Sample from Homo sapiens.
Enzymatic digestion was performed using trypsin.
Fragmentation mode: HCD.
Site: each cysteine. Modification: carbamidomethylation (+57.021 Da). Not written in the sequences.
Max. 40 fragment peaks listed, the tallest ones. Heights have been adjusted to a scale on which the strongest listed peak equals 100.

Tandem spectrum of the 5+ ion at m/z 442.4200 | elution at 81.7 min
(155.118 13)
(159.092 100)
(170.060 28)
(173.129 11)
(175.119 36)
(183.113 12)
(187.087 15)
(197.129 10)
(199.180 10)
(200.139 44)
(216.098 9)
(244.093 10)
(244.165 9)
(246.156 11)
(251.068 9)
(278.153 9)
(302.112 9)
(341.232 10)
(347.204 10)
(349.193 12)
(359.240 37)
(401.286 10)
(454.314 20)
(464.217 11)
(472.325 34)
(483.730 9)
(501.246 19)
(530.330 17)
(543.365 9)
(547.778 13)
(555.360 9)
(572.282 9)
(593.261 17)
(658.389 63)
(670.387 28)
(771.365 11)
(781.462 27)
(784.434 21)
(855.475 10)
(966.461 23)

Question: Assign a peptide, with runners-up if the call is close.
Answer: AKWDAWNELKGTSKEDAMK
Certainty: high, 99%

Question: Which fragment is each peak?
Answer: imm(W) at 159.092, b2-NH3 at 183.113, b2 at 200.139, y2 at 278.153, y3 at 349.193, y4 at 464.217, y9 2+ at 483.730, b4 at 501.246, y10 2+ at 547.778, b5 at 572.282, y5 at 593.261, y9 at 966.461

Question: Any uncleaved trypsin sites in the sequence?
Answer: Yes, 3; the enzyme did not cut after K2, K10 and K14.

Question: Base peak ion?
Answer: You are looking at imm(W) at m/z 159.092, which corresponds to the immonium ion of tryptophan.

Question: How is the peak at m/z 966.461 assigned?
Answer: The annotation at m/z 966.461 is y9, which stands for the last 9 residues (GTSKEDAMK), charge 1+.

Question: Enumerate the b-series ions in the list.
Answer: b2, b4 and b5.